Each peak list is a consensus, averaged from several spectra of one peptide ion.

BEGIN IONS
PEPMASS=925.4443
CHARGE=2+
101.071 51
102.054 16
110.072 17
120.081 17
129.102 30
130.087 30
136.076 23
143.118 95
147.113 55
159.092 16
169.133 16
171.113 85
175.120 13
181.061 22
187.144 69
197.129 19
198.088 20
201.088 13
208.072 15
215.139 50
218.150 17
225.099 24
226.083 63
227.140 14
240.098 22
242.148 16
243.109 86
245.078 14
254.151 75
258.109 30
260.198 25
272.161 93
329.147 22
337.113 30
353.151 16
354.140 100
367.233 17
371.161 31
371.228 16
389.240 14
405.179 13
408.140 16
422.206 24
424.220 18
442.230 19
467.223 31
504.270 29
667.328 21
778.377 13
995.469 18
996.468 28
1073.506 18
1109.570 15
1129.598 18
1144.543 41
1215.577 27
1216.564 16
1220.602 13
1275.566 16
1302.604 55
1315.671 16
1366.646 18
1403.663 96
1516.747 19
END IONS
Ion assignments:
a1: 101.07
imm E: 102.05
y1-H2O: 129.10
y1-NH3: 130.09
imm Y: 136.08
y1: 147.11
b2-H2O: 225.10
b2-NH3: 226.08
b2: 243.11
y2: 260.20
b3-H2O: 353.15
b3-NH3: 354.14
b3: 371.16
y3-H2O: 371.23
y3: 389.24
int. Q(deam)YD: 408.14
int. EQLA: 442.23
b4-NH3: 467.22
y4: 504.27
y5: 667.33
y6-H2O: 778.38
y8: 996.47
y11: 1366.65
Interpretation: QNQLEQLAEQ(deam)YDELK
Assignment confidence: leaning, 75%
Close rivals: QNQLEQ(deam)LAEQYDELK - doubtful, 25%
The site of the modification is ambiguous.
Protein match: DNA-directed RNA polymerase subunit beta (rpoB, P0A8V2)
Residues: 1008-1022
Species: Escherichia coli

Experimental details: The sample comes from Escherichia coli. Note that fragmentation was by HCD.